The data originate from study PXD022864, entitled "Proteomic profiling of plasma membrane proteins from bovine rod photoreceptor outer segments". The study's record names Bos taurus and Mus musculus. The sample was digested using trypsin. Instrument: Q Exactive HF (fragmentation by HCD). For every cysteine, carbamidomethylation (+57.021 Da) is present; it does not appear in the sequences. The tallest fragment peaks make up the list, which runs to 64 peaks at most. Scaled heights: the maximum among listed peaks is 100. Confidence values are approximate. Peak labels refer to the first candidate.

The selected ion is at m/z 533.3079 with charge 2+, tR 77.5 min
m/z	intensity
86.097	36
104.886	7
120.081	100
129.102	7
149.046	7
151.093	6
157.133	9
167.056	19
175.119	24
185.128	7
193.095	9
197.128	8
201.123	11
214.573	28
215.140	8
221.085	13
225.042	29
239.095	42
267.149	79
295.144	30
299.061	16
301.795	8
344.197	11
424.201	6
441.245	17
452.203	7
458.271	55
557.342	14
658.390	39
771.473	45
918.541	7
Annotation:
- F immonium, 120.08
- a2, 267.15
- y4, 458.27
- y7, 771.47
- y6, 658.39
- L/I immonium, 86.10
- b2, 295.14
- y1, 175.12
- y4-NH3, 441.25
- y5, 557.34
- internal TV, 201.12
- y3-NH3, 344.20
- internal VP, 197.13
- internal LT, 215.14
- y8, 918.54
Call: FFLTVPVSR (99%)
Modified residues: none
Explained intensity: 69%
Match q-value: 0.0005
Measured neutral mass: 1064.601 Da